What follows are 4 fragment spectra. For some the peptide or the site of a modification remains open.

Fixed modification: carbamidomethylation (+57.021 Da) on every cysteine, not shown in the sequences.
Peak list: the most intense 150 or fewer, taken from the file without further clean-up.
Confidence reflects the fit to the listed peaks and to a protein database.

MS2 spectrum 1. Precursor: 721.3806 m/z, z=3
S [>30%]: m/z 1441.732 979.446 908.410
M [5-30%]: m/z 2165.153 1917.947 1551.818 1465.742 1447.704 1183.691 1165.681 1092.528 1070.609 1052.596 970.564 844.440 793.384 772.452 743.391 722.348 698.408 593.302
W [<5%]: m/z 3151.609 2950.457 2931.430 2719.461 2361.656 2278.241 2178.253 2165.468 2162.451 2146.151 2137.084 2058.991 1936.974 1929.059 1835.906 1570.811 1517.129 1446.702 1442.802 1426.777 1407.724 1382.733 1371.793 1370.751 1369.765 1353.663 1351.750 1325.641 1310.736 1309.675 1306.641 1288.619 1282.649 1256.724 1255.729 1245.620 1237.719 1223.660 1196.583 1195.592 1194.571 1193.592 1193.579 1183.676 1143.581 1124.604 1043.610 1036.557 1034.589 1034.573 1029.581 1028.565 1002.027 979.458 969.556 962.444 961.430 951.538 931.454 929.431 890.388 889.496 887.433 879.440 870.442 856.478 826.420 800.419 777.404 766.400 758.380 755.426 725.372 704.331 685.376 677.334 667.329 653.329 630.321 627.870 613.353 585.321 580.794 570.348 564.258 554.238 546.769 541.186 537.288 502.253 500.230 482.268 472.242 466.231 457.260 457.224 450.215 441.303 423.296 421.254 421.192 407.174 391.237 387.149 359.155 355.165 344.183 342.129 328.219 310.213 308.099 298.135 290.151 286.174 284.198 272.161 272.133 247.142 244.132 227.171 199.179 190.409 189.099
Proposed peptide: LITLEQGK(hib)TLADAEGDVFR (confidence 90%)
Bonds covered: 12 of 18
Labelled peaks:
* 199.18 = a2
* 247.14 = int. VF
* 272.16 = int. GK(hib)
* 286.17 = int. TLA
* 310.21 = b3-H2O
* 328.22 = b3
* 344.18 = int. TLE
* 387.15 = int. ADAE
* 421.25 = y3
* 423.30 = b4-H2O
* 441.30 = b4
* 472.24 = int. TLEQ
* 546.77 = y10^2
* 570.35 = b5
* 593.30 = y5
* 627.87 = b11^2
* 685.38 = b12^2
* 698.41 = b6
* 704.33 = y6-H2O
* 755.43 = b7
* 793.38 = y7
* 908.41 = y8
* 961.43 = y9-H2O
* 969.56 = b8
* 979.45 = y9
* 1052.60 = b9-H2O
* 1070.61 = b9
* 1092.53 = y10
* 1165.68 = b10-H2O
* 1183.69 = b10
* 1193.58 = y11
* 1351.75 = b12-H2O
* 1369.77 = b12
* 1447.70 = y13-NH3
* 1551.82 = b14-H2O
* 1917.95 = y17-H2O

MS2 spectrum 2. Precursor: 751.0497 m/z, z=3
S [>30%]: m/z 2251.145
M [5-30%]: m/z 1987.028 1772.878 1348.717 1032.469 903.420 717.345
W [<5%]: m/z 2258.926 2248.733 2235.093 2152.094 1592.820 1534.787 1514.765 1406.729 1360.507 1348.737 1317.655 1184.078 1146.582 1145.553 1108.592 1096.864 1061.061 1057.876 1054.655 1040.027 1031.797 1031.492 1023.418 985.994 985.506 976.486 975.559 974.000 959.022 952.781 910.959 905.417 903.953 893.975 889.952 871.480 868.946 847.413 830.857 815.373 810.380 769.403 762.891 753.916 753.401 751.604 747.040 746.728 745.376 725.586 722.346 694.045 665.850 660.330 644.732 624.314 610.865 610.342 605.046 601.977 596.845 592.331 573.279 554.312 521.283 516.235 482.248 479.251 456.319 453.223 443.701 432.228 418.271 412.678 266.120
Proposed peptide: TYK(hib)LKPGTMIEWGNNWAR (confidence 35%) / something else (confidence 65%)
Labelled peaks:
* 432.23 = y3
* 443.70 = y7-NH3^2
* 456.32 = int. K(hib)LK
* 479.25 = b3
* 573.28 = y9^2
* 592.33 = b4
* 610.34 = b10^2
* 660.33 = y5
* 665.85 = b11-H2O^2
* 717.35 = y6
* 745.38 = parent-NH3^3
* 903.42 = y7
* 975.56 = b8
* 985.51 = y16-NH3^2
* 1032.47 = y8
* 1145.55 = y9
* 1348.72 = b11
* 1534.79 = b12
* 1772.88 = y15
* 1987.03 = y16
* 2251.15 = parent

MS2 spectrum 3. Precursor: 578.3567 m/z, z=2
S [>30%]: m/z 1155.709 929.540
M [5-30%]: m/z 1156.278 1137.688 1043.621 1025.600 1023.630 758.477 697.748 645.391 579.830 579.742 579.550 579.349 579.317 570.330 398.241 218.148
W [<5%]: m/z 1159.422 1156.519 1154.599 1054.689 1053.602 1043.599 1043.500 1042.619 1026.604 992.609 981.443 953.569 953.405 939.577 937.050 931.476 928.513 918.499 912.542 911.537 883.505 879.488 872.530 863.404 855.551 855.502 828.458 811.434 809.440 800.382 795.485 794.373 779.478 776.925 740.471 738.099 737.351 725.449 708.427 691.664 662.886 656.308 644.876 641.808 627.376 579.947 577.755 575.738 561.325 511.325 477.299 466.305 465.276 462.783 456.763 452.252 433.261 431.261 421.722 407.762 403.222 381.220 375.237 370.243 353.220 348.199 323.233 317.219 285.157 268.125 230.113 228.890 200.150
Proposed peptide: LLGNIK(hib)NVAK (confidence 90%)
Bonds covered: 8 of 9
Labelled peaks:
* 218.15 = y2
* 285.16 = int. LGN
* 317.22 = y3
* 370.24 = a4
* 381.22 = b4-NH3
* 398.24 = b4
* 431.26 = y4
* 456.76 = y8-NH3^2
* 465.28 = y8^2
* 511.33 = b5
* 645.39 = y5
* 708.43 = b6-NH3
* 725.45 = b6
* 758.48 = y6
* 855.50 = y7-NH3
* 872.53 = y7
* 929.54 = y8
* 1025.60 = y9-NH3
* 1026.60 = y9-NH3+i
* 1042.62 = y9
* 1155.71 = parent

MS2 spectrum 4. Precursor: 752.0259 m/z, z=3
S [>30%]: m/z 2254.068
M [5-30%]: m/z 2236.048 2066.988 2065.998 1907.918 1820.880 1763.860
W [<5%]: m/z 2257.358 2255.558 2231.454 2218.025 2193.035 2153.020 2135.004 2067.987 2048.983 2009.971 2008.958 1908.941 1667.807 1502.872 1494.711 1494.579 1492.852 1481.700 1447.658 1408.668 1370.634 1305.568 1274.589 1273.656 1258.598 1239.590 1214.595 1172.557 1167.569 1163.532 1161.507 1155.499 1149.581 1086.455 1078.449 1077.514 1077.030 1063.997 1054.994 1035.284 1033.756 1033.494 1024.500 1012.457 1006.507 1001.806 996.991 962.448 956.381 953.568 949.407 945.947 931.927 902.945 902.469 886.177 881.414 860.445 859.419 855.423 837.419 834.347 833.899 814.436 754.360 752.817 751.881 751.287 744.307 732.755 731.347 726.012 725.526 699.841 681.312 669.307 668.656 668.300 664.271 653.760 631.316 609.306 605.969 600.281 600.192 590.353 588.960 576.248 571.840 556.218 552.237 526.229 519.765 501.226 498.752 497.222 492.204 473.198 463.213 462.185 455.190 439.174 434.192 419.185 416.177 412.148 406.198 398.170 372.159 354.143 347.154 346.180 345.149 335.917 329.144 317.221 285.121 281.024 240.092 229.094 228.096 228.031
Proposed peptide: TSGTSGPPK(lac)MAEHSHCSLGIK (confidence 35%) / something else (confidence 65%)
Labelled peaks:
* 228.10 = b3-H2O
* 317.22 = y3
* 329.14 = b4-H2O
* 347.15 = b4
* 354.14 = int. EHS
* 416.18 = b5-H2O
* 434.19 = b5
* 473.20 = b6-H2O
* 519.77 = y9^2
* 668.30 = b13-H2O^2
* 833.90 = y14^2
* 945.95 = y17-NH3^2
* 1024.50 = y19-H2O^2
* 1033.49 = y19^2
* 1167.57 = y10
* 1763.86 = y15
* 1820.88 = y16
* 1907.92 = y17
* 2008.96 = y18
* 2009.97 = y18+i
* 2066.00 = y19
* 2066.99 = y19+i
* 2067.99 = y19+2i
* 2135.00 = y20-H2O
* 2153.02 = y20
* 2254.07 = parent

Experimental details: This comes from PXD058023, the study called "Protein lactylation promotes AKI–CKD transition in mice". Species: Mus musculus. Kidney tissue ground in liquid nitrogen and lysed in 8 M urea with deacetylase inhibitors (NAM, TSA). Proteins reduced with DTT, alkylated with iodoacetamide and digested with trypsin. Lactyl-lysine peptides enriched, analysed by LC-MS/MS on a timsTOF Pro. The proteins were cleaved with trypsin. Instrument of acquisition: timsTOF Pro. These are deconvoluted peaks, so an ion of higher charge, the precursor included, can appear at its 1+ m/z.